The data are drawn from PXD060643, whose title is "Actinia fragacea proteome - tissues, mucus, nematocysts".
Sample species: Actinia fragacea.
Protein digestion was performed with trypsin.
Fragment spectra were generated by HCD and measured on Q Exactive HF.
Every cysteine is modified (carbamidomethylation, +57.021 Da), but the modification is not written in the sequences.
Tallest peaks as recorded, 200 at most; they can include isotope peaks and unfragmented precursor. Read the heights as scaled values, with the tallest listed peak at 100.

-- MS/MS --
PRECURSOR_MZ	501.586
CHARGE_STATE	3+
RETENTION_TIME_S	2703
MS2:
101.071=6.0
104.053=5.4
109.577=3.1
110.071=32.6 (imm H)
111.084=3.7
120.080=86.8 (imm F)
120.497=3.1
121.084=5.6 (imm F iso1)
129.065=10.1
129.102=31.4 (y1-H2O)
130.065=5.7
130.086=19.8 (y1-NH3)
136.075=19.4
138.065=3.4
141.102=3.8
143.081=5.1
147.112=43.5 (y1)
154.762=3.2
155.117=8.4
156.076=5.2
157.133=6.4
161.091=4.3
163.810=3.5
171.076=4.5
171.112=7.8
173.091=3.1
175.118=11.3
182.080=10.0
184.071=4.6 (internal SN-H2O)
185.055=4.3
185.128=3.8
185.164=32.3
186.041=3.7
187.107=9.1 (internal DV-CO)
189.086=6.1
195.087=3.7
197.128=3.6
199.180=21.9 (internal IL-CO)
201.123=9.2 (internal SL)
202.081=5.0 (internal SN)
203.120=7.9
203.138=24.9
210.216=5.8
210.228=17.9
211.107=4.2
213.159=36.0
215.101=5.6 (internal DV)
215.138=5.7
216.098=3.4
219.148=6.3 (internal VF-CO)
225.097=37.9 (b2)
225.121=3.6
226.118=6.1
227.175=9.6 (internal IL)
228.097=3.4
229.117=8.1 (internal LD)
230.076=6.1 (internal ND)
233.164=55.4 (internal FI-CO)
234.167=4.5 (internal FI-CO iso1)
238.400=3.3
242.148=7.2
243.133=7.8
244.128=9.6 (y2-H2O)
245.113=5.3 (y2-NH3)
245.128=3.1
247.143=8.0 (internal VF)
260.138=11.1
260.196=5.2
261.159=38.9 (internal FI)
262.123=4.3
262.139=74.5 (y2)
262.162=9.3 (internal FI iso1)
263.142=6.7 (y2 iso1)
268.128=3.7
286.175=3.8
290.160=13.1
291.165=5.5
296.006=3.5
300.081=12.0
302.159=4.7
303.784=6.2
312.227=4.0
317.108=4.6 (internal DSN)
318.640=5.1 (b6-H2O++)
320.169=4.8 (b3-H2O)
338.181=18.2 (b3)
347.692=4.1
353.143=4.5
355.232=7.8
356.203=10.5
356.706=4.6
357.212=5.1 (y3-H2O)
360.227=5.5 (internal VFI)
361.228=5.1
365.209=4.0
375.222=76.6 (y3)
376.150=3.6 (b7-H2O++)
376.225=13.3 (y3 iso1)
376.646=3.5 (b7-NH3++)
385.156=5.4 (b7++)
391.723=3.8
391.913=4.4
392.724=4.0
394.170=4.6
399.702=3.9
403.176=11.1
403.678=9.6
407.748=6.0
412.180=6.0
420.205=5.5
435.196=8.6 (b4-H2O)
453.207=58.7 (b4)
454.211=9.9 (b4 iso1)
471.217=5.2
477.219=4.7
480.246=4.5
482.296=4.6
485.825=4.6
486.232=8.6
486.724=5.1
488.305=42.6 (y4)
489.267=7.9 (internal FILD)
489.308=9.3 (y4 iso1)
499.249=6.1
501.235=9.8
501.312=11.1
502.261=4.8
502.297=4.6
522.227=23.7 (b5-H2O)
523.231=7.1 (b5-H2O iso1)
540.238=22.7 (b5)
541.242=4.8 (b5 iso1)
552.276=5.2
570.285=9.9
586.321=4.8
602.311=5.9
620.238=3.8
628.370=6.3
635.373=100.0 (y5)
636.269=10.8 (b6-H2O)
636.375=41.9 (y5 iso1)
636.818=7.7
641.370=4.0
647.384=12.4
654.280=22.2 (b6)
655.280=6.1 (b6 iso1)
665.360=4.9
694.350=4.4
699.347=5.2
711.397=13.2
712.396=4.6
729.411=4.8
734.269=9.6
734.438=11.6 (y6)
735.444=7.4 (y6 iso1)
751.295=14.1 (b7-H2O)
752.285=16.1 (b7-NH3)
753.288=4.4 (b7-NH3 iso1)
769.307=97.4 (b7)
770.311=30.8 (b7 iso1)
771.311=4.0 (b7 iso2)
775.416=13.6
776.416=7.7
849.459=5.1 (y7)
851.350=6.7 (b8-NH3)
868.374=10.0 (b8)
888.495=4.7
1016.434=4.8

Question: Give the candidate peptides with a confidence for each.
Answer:
#1 HSLDSNDVFILDK (prob. 99%)

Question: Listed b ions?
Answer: b2, b3, b4, b5, b6, b7 and b8.

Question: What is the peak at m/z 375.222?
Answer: m/z 375.222 is y3: the last 3 residues (LDK), charge 1+.

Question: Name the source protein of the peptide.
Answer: Gelsolin-like protein 1 (LOC116300248, A0A6P8IA26, Actinia tenebrosa), residues 190 to 202.

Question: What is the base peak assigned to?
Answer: m/z 635.373 corresponds to y5, i.e. the last 5 residues (FILDK), charge 1+.